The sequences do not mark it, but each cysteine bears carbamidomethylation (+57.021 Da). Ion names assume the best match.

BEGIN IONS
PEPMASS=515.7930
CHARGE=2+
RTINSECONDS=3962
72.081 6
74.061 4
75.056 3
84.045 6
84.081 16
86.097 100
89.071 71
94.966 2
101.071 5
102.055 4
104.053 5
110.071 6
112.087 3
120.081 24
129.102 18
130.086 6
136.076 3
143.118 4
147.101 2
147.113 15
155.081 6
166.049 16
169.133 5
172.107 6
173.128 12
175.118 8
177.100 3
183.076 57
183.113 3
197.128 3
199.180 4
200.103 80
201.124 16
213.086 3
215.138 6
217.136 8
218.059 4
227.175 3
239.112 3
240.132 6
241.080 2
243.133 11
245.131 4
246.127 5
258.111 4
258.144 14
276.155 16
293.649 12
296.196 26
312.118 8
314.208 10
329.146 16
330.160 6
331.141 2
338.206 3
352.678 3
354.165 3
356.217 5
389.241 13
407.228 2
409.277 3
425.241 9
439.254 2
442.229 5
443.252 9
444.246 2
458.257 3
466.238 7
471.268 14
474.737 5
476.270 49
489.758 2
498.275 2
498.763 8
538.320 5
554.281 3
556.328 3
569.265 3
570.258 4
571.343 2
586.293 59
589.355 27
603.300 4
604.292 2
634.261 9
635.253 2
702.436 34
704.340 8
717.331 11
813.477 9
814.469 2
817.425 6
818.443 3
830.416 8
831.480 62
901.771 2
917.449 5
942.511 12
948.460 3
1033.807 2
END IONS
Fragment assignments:
- 86.097: immonium L/I
- 200.103: b2
- 831.480: y7
- 183.076: b2-NH3
- 476.270: y4
- 702.436: y6
- 589.355: y5
- 129.102: y1-H2O
- 329.146: b3
- 84.081: immonium K-NH3
- 276.155: y2
- 147.113: y1
- 258.144: y2-H2O
- 471.268: y8-H2O++
- 389.241: y3
- 942.511: y8-NH3
- 243.133: internal EL
- 813.477: y7-H2O
- 443.252: internal ELIS
- 312.118: b3-NH3
- 215.138: internal EL-CO
- 84.045: immonium E-H2O
- 130.086: y1-NH3
- 172.107: a2
- 356.217: internal ELI
- 442.229: b4
- 101.071: immonium Q
- 102.055: immonium E
- 199.180: internal LI-CO
- 338.206: internal ELI-H2O
- 458.257: y4-H2O
- 227.175: internal LI
- 571.343: y5-H2O
Proposed sequence: AQELISLEK, 99%
Mods: none | Molecular formula: C45H79N11O16 | Share of listed intensity explained: 56% | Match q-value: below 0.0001 | From protein: Iron hydroxamate-binding lipoprotein (BATR1942_19455, A0ABM5M3R6) | Location: 233-241 | Species: Bacillus atrophaeus
Probably co-isolated: LSLMPENAR [z=2] - y1 175.118, b2 201.124, b3 314.208, y5 586.293, y6 717.331, y7 830.416, y8 917.449

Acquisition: Derived from Bacillus atrophaeus ATCC 9372. Sample details: strain: ATCC 9372; material: spores; extract: SDS-PAGE single band, trypsin digest. Proteolysis: trypsin. For these measurements the instrument was Q Exactive HF.